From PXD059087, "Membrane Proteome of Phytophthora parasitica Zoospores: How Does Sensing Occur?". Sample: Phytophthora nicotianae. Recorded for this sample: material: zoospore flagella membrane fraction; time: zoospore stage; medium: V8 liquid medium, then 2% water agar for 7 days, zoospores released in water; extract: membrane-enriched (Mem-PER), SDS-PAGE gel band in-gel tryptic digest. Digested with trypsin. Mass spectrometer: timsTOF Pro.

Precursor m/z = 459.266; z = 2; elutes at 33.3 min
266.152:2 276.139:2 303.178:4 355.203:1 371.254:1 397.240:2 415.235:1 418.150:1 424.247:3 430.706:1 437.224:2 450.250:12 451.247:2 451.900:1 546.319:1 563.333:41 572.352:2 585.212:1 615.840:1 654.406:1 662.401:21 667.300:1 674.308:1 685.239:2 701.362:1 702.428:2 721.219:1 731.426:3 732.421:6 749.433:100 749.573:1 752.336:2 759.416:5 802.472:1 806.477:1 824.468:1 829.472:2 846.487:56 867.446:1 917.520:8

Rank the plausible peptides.
APSVLFQR, probability 99%

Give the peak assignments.
303.178 = y2, 450.250 = y3, 563.333 = y4, 662.401 = y5, 749.433 = y6, 846.487 = y7, 355.203 = b4, 731.426 = y6-H2O, 415.235 = y7-NH3++, 917.520 = p

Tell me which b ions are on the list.
b4.